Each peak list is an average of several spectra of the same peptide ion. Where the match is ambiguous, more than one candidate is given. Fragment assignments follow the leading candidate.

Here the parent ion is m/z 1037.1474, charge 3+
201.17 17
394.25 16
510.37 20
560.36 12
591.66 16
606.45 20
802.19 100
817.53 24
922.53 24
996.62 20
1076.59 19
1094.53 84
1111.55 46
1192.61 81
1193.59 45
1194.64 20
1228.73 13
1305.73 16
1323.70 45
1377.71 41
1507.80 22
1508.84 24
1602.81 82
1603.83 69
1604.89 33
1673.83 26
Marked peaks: 802.19: y14^2, 817.53: b7, 922.53: y7, 1076.59: y9-17, 1094.53: b20^2 or b9-17, 1111.55: b9, 1192.61: y10, 1193.59: y10 isotope, 1305.73: b11-18, 1323.70: b11, 1377.71: y12, 1507.80: b13, 1508.84: b13 isotope, 1602.81: y14, 1603.83: y14 isotope, 1673.83: y15
Proposed peptide: DVDKEDDM[Oxidation]FVLIAPQNAVGNC[Carbamidomethyl]IIDDMR - probable, 90%
PTMs: oxidation on M8 and carbamidomethylation on C21; Molecular formula: C130H209N35O47S3; Calculated monoisotopic mass: 3108.4202 Da; Share of listed intensity explained: 80%; Order not fixed by the main ion series: D1-D7, M8-F9, V10-L11, P14-Q15, N16-A17, V18-N20, C21-R27

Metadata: Species of origin: Zea mays. Peptides were fragmented with HCD. Low-resolution MS/MS; allow 0.5 m/z on fragment masses.